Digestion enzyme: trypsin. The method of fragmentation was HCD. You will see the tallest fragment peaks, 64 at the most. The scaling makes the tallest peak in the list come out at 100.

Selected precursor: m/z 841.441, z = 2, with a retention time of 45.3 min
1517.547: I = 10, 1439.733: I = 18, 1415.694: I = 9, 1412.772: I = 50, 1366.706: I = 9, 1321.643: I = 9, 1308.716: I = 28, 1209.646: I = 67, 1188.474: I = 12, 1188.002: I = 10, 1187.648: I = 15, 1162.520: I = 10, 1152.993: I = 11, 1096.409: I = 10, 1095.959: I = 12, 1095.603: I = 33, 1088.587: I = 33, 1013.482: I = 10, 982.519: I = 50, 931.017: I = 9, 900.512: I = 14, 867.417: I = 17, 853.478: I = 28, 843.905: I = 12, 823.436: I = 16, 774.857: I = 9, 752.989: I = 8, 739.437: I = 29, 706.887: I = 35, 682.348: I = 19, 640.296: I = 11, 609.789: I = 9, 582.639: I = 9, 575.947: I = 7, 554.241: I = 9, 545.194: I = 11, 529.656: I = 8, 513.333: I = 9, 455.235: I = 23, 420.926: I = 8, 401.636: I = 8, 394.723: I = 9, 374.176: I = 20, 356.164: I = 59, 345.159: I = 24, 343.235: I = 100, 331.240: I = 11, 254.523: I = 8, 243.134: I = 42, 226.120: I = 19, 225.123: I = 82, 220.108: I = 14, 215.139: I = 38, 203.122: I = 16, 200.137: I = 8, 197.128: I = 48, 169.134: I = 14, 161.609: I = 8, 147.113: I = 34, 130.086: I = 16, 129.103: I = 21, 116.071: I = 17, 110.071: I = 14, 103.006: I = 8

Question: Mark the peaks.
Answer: 116.071: a1+ | 129.103: y1-H2O+ | 130.086: y1-NH3+ | 147.113: y1+ | 169.134: internal PV-CO | 197.128: internal PV | 215.139: a2+ | 225.123: b2-H2O+ | 243.134: b2+ | 343.235: y3+ | 345.159: internal MVN | 356.164: b3-H2O+ | 374.176: b3+ | 455.235: b4-H2O+ | 513.333: y5+ | 739.437: y7+ | 853.478: y8+ | 982.519: y9+ | 1095.603: y10+ | 1209.646: y11+ | 1308.716: y12+ | 1321.643: b12-H2O+

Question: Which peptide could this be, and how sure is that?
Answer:
#1 (ac)-TVMVNIENPEGIPVK (firm, 99%)